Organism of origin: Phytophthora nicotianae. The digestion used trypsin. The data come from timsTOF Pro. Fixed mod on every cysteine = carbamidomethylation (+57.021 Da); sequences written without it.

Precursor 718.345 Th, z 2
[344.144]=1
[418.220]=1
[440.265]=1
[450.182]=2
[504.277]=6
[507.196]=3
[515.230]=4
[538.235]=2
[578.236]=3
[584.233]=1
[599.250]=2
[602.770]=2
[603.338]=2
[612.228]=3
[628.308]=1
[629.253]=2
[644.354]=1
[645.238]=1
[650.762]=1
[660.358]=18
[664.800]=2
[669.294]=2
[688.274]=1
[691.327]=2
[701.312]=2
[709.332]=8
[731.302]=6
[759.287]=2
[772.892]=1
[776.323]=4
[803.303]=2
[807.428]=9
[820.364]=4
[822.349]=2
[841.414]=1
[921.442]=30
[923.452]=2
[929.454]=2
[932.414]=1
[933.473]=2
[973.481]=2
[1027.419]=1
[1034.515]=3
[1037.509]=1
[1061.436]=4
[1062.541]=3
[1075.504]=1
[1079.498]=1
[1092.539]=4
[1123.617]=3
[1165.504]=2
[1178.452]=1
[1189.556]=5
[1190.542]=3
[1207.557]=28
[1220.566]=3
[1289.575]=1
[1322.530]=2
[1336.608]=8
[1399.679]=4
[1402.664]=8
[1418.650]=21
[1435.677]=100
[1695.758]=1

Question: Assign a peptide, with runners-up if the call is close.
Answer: VEDGNNFGVEVQ(deam)K, probable

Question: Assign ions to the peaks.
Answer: 344.144 b3; 603.338 y5; 612.228 b6-NH3; 629.253 b6; 660.358 y6; 709.332 p-H2O++; 759.287 b7-NH3; 776.323 b7; 807.428 y7; 932.414 b9; 1075.504 y10-NH3; 1092.539 y10; 1189.556 y11-H2O; 1190.542 y11-NH3; 1207.557 y11; 1289.575 b12; 1336.608 y12; 1435.677 p